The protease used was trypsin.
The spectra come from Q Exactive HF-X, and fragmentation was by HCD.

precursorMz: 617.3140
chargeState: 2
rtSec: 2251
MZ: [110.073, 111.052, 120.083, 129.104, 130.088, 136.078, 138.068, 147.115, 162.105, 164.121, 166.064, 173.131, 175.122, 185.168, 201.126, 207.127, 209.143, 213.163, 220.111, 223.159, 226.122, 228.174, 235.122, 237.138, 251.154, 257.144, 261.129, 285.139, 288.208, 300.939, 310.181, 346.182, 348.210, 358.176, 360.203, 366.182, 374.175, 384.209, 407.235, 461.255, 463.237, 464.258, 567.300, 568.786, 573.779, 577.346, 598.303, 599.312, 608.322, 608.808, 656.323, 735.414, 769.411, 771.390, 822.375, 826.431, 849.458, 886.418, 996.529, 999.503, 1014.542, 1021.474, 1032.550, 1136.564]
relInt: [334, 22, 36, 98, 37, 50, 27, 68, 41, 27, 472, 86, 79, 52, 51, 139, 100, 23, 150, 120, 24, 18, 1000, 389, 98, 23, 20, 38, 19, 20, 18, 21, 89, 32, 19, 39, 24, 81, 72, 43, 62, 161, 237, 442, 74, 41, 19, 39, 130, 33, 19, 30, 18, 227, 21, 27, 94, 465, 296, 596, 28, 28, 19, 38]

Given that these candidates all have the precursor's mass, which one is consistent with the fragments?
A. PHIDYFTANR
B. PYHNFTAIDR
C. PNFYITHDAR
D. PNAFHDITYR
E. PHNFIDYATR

Answer A: PHIDYFTANR. Matched b and y ions by option: 12 for A, 4 for B, 3 for C, 3 for D and 5 for E.

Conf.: confident, 99%
Fragment matches: 235.12 = b2, 999.50 = y8, 886.42 = y7, 568.79 = y9++, 110.07 = immonium H, 771.39 = y6, 207.13 = a2, 608.32 = y5, 223.16 = internal HI-CO, 251.15 = internal HI, 348.21 = b3, 175.12 = y1, 463.24 = b4, 136.08 = immonium Y, 461.26 = y4, 366.18 = internal HID, 1136.56 = y9, 120.08 = immonium F, 360.20 = y3